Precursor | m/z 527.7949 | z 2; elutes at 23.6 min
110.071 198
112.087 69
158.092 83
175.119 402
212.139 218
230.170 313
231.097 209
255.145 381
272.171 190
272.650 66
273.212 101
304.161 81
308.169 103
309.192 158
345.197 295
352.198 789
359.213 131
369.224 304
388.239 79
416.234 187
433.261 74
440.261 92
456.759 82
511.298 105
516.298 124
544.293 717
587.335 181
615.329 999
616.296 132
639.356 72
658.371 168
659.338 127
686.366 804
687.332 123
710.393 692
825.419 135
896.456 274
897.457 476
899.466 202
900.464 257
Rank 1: [+229.1629]-DAQAAPPR
Posterior probability: 0.99
Competing matches: none found
Elemental formula: C42[13C]4H76N13[15N]O14; Calculated mass: 1053.5770 Da; Mass error: -1.7 ppm; Bonds covered: 7 of 7; Neutral mass: 1053.575 Da
Interpreted peaks:
m/z 175.119: y(1)
m/z 272.171: y(2)
m/z 369.224: y(3)
m/z 440.261: y(4)
m/z 511.298: y(5)
m/z 639.356: y(6)
m/z 710.393: y(7)
m/z 345.197: b(1)
m/z 416.234: b(2)
m/z 544.293: b(3)
m/z 615.329: b(4)
m/z 686.366: b(5)
m/z 158.092: y(1)-NH3
m/z 255.145: y(2)-NH3
m/z 352.198: y(3)-NH3
m/z 388.239: a(2)
m/z 516.298: a(3)
m/z 587.335: a(4)
m/z 658.371: a(5)
m/z 112.087: imm R-NH3
m/z 230.170: cleaved tag

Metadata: Species listed for the study: Homo sapiens and Mus musculus. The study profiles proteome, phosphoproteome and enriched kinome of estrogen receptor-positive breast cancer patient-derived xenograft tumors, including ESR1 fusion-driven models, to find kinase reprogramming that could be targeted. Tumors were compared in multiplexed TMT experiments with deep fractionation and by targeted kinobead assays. Conditions of this sample: material: patient-derived xenograft tumor; clinical group: ER-positive breast cancer; fraction: 05. Enzyme used for proteolysis: trypsin. Instrument = LTQ Orbitrap; fragmentation = HCD.